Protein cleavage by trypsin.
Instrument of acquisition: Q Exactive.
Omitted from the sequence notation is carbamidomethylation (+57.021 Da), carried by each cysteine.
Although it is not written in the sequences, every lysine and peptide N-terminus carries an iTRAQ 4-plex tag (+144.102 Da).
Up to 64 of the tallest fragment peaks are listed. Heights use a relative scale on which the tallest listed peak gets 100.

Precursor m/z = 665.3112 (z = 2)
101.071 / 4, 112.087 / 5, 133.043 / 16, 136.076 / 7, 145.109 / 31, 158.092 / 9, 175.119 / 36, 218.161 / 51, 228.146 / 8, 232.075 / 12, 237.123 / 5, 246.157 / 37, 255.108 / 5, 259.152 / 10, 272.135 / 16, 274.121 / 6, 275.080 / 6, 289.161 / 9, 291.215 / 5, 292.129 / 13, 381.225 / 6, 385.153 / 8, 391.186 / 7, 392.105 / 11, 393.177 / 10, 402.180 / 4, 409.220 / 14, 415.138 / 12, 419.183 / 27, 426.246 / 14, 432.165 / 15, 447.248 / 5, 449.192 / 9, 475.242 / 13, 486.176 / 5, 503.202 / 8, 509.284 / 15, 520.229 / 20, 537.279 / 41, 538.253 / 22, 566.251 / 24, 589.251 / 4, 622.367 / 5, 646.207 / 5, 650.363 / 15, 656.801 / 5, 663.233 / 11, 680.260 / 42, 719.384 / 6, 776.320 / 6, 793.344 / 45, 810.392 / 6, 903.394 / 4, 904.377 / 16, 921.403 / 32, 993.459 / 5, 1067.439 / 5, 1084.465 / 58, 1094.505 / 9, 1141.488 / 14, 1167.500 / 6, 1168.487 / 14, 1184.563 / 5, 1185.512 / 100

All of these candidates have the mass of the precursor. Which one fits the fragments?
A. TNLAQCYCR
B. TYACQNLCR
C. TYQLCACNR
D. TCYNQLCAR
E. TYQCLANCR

The answer is C.

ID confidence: 99%
Labelled peaks: 1084.465 y8; 218.161 a1; 793.344 y6; 680.260 y5; 537.279 b3; 246.157 b1; 175.119 y1; 921.403 y7; 145.109 whole tag; 520.229 y4; 904.377 y7-NH3; 272.135 y2-NH3; 133.043 immonium C(cam); 650.363 b4; 432.165 y3-NH3; 509.284 a3; 409.220 b2; 292.129 int(YQ); 232.075 int(CA); 392.105 int(CAC); 663.233 y5-NH3; 158.092 y1-NH3; 289.161 y2; 449.192 y3; 503.202 y4-NH3; 136.076 immonium Y; 776.320 y6-NH3; 381.225 a2; 275.080 int(CN); 274.121 int(LC); 810.392 b5; 112.087 immonium R-NH3; 1067.439 y8-NH3; 622.367 a4; 656.801 precursor-NH3²⁺; 101.071 immonium Q; 402.180 int(QLC)